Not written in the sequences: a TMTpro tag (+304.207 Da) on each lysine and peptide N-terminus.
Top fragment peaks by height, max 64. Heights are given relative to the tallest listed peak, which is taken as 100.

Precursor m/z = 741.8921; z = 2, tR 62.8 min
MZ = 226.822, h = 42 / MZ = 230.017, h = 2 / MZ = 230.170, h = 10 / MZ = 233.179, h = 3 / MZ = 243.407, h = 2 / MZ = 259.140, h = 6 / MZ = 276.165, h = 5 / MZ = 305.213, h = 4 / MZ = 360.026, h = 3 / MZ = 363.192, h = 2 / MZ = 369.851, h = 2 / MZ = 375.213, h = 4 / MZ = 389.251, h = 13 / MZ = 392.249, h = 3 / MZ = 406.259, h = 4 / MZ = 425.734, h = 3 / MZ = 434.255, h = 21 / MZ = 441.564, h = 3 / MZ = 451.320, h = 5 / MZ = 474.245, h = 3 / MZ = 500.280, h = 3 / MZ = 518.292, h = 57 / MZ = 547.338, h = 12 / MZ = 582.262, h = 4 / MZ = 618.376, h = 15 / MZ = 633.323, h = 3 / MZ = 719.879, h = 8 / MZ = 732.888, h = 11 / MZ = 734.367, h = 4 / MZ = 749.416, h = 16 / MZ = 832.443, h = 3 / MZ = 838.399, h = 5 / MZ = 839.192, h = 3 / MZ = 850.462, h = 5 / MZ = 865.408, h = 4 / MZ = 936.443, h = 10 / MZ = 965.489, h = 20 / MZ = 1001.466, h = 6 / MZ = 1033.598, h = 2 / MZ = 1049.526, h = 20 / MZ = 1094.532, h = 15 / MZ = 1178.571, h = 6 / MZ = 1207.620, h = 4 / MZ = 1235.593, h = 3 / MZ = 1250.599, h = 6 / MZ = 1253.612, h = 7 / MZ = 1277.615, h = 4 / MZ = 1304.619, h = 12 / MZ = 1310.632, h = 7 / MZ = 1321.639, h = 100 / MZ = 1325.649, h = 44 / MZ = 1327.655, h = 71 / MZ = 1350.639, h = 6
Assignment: ELAMTDELTR
Confidence: almost certain, 99%
Elemental formula: C56[13C]7H108N14[15N]2O22S; Error: -1.6 ppm; Matched intensity: 40%; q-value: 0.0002; Protein: diguanylate cyclase (Bd3766, Q6MGZ9); Location: 459-468; Organism: Bdellovibrio bacteriovorus; Neutral mass: 1481.770 Da; Order taken from the database: T9-R10
Ions assigned:
ion	m/z
y2-NH3+	259.140
y2+	276.165
whole tag	305.213
y3+	389.251
a1+	406.259
b1+	434.255
y4-H2O+	500.280
y4+	518.292
b2+	547.338
b3+	618.376
y5+	633.323
parent-H2O++	732.888
y6+	734.367
b4+	749.416
b5+	850.462
y7+	865.408
y8+	936.443
b6+	965.489
y9+	1049.526
b7+	1094.532
b8+	1207.620

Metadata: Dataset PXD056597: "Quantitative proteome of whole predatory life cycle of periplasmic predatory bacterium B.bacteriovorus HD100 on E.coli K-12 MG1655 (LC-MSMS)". Sampled organism(s): Bdellovibrio bacteriovorus HD100. Sample details: strain: HD100 and K-12 MG1655; material: cell pellet; genotype: wild type; medium: Ca/HEPES buffer. Digestion of the proteins employed trypsin. The mass spectrometer was Orbitrap Fusion Lumos.